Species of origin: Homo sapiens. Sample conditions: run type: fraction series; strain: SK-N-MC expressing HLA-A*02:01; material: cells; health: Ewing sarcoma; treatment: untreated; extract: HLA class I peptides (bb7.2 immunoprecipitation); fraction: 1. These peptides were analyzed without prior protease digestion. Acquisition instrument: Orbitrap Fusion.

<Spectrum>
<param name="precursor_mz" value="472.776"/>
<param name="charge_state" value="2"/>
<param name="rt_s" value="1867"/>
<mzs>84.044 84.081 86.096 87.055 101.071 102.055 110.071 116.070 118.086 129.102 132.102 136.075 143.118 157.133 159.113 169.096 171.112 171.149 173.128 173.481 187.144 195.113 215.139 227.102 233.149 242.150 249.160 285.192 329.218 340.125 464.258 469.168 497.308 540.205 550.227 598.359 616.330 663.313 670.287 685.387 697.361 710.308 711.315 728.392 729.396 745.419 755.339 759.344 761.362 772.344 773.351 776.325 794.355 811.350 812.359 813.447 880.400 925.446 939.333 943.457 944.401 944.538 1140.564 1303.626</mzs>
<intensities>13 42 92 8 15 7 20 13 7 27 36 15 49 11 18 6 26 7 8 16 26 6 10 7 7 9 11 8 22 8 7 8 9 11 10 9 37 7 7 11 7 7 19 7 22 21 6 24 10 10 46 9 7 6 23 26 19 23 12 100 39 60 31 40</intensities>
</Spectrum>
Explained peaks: 132.102 (y1 +L); 616.330 (y6); 329.218 (b3 +KTV); 497.308 (b5 +PA); 249.160 (b5++); 598.359 (b6 +T); 685.387 (b7 +S); 813.447 (b8 +Q); 242.150 (y2-H2O); 464.258 (precursor-NH3++); 944.538 (precursor); 84.044 (imm Q-NH3); 84.081 (imm K-NH3); 86.096 (imm L/I); 101.071 (imm Q)
Peptide: KTVPATSQL
Assignment confidence: 98%
Runners-up: n/a
Modified residues: none
Chemical formula: C41H73N11O14
Calculated mass: 943.5338 Da
Residues whose order the peaks leave open: K1-V3, P4-A5